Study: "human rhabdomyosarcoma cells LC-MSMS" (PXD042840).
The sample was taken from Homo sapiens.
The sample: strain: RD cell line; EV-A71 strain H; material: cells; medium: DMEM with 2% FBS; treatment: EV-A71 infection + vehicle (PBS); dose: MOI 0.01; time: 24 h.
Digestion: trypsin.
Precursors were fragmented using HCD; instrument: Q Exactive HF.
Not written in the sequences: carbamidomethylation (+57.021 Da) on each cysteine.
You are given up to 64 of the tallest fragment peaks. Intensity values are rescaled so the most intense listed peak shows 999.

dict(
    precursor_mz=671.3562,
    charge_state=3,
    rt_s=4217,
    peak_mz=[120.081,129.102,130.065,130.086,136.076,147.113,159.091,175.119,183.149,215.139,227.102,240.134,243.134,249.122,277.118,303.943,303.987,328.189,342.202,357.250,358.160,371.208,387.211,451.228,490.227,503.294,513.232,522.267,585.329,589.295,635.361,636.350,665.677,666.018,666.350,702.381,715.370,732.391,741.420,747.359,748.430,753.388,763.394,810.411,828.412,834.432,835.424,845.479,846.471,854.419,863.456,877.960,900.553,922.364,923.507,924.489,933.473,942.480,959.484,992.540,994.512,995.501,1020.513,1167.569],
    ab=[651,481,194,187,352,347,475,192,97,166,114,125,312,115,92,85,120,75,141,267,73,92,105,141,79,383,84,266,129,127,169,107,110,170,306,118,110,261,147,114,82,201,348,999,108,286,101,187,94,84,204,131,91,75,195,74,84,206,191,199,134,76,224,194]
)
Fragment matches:
  120.08 imm. F
  129.10 y1-H2O
  159.09 imm. W
  763.39 y7
  147.11 y1
  666.35 p-NH3+++ iso2
  834.43 y8
  357.25 y3
  732.39 b6
  1020.51 y9
  942.48 y16++
  992.54 b8
  1167.57 y10
  845.48 b7
  130.09 y1-NH3
  666.02 p-NH3+++ iso1
  877.96 y15++
  585.33 b5
  240.13 b2-H2O
  665.68 p-NH3+++
  715.37 b6-NH3
  828.41 b14++
  933.47 b16++
  328.19 DLV internal
  358.16 EDL internal
Possible peptides:
1) KEDLVFIFWAPESAPLK with a sodium ion in place of a proton (+21.982 Da) (unlocalised)	strong, 90%
Measured neutral mass: 2011.047 Da